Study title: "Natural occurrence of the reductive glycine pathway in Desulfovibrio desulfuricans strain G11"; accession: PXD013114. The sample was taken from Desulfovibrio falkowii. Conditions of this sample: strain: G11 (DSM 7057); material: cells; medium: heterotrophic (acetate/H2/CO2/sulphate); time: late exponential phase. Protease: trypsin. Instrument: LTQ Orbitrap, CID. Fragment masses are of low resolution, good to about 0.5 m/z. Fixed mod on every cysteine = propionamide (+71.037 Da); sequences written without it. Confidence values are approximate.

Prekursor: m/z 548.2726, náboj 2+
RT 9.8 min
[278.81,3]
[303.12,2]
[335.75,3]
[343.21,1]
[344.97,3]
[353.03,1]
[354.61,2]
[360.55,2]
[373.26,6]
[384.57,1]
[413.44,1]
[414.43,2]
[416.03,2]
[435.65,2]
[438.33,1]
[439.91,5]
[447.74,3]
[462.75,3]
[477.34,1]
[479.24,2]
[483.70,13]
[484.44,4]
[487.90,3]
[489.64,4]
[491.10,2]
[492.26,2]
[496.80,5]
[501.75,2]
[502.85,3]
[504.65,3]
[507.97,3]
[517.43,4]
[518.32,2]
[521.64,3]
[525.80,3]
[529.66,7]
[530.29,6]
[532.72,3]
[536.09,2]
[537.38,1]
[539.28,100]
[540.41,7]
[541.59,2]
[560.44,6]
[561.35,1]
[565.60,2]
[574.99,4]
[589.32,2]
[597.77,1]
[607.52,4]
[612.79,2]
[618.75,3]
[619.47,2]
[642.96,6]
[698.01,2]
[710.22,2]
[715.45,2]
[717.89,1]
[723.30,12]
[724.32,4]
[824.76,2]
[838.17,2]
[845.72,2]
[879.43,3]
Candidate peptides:
1. ESGVYAEGKR (very high, 99%)
Modifications: none; Explained intensity: 49%; Bonds covered: 3 of 9; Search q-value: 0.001; Organism: Desulfovibrio falkowii; Precursor neutral mass: 1094.531 Da; Order not fixed by the main ion series: S2-V4, A6-R10
Peaks accounted for: b_4 = 373.26, y_9++ = 483.70, precursor-H2O++ = 539.28, y_5 = 560.44, y_5 M+1 = 561.35, b_6-H2O = 589.32, y_6 = 723.30, y_6 M+1 = 724.32